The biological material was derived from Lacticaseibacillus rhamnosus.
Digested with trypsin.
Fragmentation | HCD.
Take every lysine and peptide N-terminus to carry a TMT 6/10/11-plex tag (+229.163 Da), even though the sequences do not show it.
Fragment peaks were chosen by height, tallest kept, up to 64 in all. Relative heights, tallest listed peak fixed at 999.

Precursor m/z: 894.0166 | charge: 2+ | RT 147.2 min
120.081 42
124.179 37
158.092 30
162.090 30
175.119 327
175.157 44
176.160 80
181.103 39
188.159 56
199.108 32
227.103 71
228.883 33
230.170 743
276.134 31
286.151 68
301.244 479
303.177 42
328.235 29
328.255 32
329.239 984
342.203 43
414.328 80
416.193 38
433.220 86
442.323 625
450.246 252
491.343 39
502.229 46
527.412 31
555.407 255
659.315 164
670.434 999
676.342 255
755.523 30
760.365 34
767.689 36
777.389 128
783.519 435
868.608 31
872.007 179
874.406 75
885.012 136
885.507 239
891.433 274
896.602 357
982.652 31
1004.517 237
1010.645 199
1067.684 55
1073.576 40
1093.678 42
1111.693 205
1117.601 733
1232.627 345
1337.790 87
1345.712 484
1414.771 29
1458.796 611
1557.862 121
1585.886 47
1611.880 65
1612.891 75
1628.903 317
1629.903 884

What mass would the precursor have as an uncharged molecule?
Result 1786.019 Da; calc: (m/z − 1.00728) × 2.

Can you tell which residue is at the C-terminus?
Residue: arginine (R).

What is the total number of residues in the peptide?
Length: 13 residues.

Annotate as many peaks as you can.
b4 (670.434) | b1 (329.239) | intact tag (230.170) | y9 (1117.601) | b2 (442.323) | y12 (1458.796) | y11 (1345.712) | a1 (301.244) | b5 (783.519) | b6 (896.602) | y10 (1232.627) | y1 (175.119) | y7 (891.433) | y5 (676.342) | b3 (555.407) | y3 (450.246) | p-NH3 2+ (885.507) | y8 (1004.517) | b8 (1111.693) | b7 (1010.645) | y5-NH3 (659.315) | p-H2O 2+ (885.012) | y6 (777.389) | b10 (1337.790) | y3-NH3 (433.220) | a2 (414.328) | y7-NH3 (874.406) | int(PE) (227.103) | y2-NH3 (286.151) | int(PEFQ) (502.229) | int(ILD) (342.203) | y2 (303.177) | b8-H2O (1093.678) | imm(F) (120.081) | y6-NH3 (760.365) | int(TP) (199.108) | int(FQ) (276.134) | a6 (868.608) | a7 (982.652) | a3 (527.412) | y1-NH3 (158.092) | a5 (755.523)

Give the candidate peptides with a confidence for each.
1. VILDLINTPEFQR (prob. 99%)

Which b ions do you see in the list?
b1, b2, b3, b4, b5, b6, b7, b8 and b10.

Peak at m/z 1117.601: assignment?
The ion observed at m/z 1117.601 is y9. It represents the last 9 residues (LINTPEFQR), charge 1+.

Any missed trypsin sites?
Missed cleavages: none.